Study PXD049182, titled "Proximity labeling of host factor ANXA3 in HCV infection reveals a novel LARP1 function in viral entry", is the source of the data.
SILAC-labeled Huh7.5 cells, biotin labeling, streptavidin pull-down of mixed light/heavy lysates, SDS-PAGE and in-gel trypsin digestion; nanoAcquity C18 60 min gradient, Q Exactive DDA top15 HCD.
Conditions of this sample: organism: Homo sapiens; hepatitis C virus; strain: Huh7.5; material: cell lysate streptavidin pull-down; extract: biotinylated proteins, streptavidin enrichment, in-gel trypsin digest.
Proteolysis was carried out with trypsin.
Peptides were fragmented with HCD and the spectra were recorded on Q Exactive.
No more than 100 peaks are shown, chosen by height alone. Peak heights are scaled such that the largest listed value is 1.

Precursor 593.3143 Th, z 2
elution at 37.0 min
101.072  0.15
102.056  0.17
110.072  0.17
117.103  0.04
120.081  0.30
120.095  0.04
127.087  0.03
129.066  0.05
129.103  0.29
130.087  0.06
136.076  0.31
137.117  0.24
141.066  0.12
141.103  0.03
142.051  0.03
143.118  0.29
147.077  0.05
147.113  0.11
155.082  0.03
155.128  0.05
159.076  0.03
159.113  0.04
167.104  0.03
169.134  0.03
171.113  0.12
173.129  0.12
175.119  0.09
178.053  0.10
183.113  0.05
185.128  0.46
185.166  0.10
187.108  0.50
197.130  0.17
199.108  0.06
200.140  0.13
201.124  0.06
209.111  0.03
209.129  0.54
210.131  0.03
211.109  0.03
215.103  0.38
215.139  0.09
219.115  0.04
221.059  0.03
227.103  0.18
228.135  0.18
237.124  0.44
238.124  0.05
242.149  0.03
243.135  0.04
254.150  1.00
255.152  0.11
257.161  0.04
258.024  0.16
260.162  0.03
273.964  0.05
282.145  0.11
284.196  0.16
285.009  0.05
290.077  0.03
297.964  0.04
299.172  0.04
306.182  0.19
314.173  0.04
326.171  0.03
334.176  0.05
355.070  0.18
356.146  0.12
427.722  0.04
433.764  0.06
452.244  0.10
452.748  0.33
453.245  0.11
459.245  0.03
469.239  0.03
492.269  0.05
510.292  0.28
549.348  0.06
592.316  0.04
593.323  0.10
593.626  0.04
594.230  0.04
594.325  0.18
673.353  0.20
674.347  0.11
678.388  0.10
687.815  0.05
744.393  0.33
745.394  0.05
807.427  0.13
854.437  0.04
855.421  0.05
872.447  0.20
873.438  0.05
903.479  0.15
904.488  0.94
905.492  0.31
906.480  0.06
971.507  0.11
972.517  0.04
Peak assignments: 101.07 imm(Q), 102.06 imm(E), 136.08 imm(Y), 185.13 y1, 187.11 a2, 215.10 b2, 284.20 y2, 299.17 int VQA, 314.17 b3, 326.17 int PEV, 427.72 y7-H2O²⁺, 510.29 y4, 673.35 y5, 744.39 y6, 745.39 y6 isotope, 854.44 y7-H2O, 855.42 y7-NH3, 872.45 y7, 971.51 y8, 972.52 y8 isotope
Leading candidate: DVVQAYPEVR(+10)
Estimated probability: 0.99
Molecular formula: C46[13C]6H82N10[15N]4O17
Calculated mass: 1184.6065 Da
Error: +6.4 ppm
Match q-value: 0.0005
Source protein: ATP-dependent RNA helicase A (DHX9, Q08211)
Position in protein: 529-538
Residues whose order the peaks leave open: D1-V2, P7-E8